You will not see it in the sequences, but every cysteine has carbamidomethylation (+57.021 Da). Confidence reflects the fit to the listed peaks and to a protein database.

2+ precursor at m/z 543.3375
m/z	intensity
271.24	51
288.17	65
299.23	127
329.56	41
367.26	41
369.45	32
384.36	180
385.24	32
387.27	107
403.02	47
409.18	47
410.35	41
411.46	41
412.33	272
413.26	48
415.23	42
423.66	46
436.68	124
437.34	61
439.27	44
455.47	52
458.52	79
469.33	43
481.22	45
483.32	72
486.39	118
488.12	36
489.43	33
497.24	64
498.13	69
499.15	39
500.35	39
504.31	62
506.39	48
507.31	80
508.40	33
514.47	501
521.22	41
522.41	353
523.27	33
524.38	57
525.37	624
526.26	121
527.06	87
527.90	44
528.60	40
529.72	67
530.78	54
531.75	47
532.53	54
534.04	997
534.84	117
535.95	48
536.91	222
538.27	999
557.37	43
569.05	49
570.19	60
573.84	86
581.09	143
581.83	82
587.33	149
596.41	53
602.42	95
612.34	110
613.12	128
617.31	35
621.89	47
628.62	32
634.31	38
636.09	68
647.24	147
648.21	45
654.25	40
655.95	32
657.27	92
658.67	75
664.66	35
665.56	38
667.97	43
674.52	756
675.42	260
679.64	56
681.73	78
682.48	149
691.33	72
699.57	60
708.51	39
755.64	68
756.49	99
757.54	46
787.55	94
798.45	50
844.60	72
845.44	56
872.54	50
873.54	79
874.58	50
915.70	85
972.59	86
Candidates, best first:
#1 IGAGISTVVLR (confident, 99%)
Formula: C48H88N14O14; Calculated mass: 1084.6604 Da; Precursor mass error: +0.0 ppm; Share of listed intensity explained: 30%; Bonds covered: 9 of 10; Protein match: Nicastrin (NCSTN, F6YW17); Residues: 397-407; Organism: Equus caballus; Precursor neutral mass: 1084.660 Da; Residues whose order the peaks leave open: L10-R11
Assigned peaks: 534.04: precursor-H2O^2, 674.52: y6, 412.33: b5, 675.42: y6 13C, 587.33: y5, 299.23: b4, 486.39: y4, 387.27: y3, 787.55: y7, 972.59: y10, 915.70: y9, 844.60: y8, 288.17: y2, 798.45: b9, 413.26: b5 13C, 469.33: y4-NH3

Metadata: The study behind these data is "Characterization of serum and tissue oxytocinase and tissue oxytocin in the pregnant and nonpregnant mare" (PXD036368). Organism(s): Equus caballus. Cleavage enzyme: trypsin. Tandem mass spectra were obtained on Orbitrap Fusion. Fragment m/z values are accurate only to about 0.5.